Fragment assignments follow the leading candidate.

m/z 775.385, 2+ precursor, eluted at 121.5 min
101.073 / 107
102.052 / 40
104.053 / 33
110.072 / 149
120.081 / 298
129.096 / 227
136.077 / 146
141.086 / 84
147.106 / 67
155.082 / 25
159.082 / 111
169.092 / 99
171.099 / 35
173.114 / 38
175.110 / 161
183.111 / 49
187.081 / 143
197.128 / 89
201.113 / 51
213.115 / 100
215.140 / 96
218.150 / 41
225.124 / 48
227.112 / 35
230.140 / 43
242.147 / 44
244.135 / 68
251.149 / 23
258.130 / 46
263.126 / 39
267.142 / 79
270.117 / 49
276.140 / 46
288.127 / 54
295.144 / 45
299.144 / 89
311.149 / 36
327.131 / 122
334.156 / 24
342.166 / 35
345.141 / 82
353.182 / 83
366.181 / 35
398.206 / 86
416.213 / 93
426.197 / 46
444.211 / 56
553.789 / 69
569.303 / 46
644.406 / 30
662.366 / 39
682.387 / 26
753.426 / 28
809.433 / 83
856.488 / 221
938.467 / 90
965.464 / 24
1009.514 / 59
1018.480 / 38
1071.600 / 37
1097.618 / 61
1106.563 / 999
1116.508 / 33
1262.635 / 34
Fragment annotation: 120.081 -> imm(F), 327.131 -> b(4)-18, 345.141 -> b(4), 416.213 -> a(5), 426.197 -> b(5)-18, 444.211 -> b(5), 553.789 -> y(9)^2, 662.366 -> y(5), 809.433 -> y(6), 938.467 -> y(7), 1009.514 -> y(8), 1106.563 -> y(9), 1262.635 -> y(11)
Candidates, best first:
#1 GETGVPAEFSIWTR 0.99
Theoretical neutral mass: 1548.7573 Da; Intensity explained: 38%; From protein: Filamin B (FLNB, A0A1D5NYG3); Protein positions: 2256-2269

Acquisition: Sampled organism(s): Gallus gallus. Recorded for this sample: strain: specific-pathogen-free White Leghorn; material: spleen; time: 4 days post-infection. The sample was digested using trypsin. The instrument was Q Exactive.